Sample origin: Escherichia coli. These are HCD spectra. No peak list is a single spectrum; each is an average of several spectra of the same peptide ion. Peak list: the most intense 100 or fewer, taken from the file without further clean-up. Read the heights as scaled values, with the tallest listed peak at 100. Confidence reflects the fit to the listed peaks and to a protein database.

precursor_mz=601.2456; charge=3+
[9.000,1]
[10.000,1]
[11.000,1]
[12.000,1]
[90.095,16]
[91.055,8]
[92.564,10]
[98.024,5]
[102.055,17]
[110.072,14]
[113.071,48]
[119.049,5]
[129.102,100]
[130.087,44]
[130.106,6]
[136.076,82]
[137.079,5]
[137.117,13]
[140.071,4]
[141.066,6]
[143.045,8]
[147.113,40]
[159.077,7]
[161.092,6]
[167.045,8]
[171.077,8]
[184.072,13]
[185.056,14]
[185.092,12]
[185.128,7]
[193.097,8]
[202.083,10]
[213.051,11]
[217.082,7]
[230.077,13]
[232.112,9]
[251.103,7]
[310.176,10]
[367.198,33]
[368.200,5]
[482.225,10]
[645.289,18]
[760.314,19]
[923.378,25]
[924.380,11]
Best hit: N(deam)NETTSCKYDYDGYK
Confidence: 50%
Not ruled out: NN(deam)ETTSCKYDYDGYK (50%)
Same sequence; the site is what is uncertain.
Species: Escherichia coli
Annotation for the leading candidate:
ion	m/z
y1-H2O	129.102
Y immonium	136.076
y1-NH3	130.087
y1	147.113
y3	367.198
y7	923.378
y6	760.314
y5	645.289
E immonium	102.055
b2	230.077
y7 13C	924.380
b2-NH3	213.051
a2	202.083
y4	482.225
y2	310.176
int. CK	232.112
y1-H2O 13C	130.106
y3 13C	368.200
Y immonium 13C	137.079